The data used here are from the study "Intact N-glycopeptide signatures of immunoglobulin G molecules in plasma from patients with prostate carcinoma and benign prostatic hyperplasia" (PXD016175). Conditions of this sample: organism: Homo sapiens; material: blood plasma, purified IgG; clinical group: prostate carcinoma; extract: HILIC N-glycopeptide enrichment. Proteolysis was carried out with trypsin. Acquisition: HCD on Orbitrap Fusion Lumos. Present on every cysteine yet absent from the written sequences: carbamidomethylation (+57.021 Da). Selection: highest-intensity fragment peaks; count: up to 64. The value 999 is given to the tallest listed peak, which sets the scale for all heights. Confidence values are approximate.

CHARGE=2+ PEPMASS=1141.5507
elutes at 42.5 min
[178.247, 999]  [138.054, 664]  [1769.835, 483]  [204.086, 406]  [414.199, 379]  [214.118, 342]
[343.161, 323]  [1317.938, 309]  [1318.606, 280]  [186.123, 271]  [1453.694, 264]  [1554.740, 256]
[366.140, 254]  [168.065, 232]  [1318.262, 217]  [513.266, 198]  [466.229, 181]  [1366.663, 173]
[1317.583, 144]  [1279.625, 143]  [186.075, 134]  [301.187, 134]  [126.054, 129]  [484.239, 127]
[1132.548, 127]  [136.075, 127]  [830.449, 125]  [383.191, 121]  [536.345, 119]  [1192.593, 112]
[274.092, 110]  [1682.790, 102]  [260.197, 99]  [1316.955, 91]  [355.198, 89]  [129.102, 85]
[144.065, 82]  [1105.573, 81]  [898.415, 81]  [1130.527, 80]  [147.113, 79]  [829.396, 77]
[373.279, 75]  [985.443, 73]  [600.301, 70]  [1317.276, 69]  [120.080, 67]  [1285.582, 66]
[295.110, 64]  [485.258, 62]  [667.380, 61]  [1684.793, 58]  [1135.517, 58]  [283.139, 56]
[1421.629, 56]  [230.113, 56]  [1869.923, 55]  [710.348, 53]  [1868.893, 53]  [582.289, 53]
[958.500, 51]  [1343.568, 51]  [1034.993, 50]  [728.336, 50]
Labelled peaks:
- y_1, 147.113
- y_2, 260.197
- y_3, 373.279
- y_4, 536.345
- y_5, 667.380
- y_6, 830.449
- y_7, 958.500
- y_8, 1105.573
- y_9, 1192.593
- y_10, 1279.625
- y_11, 1366.663
- y_12, 1453.694
- y_13, 1554.740
- y_14, 1682.790
- y_15, 1769.835
- y_16, 1868.893
- y_18^2, 1034.993
- b_2, 214.118
- b_3, 343.161
- b_4, 414.199
- b_5, 513.266
- b_6, 600.301
- b_8, 829.396
- y_1-H2O, 129.102
- b_6-H2O, 582.289
- b_7-H2O, 710.348
- b_9-H2O, 898.415
- b_10-H2O, 985.443
- a_2, 186.123
- precursor-H2O^2, 1132.548
- QT internal, 230.113
- YM internal, 295.110
- imm. F, 120.080
- imm. Y, 136.075
Putative IDs:
1. NVEAVSQTSSSSFQYMYLLK - 99%
Modifications: none
Precursor mass error: -3.0 ppm
Share of listed intensity explained: 47%
Measured neutral mass: 2281.087 Da
Termini: one end was not made by the enzyme
Order not shown by the fragments: N1-V2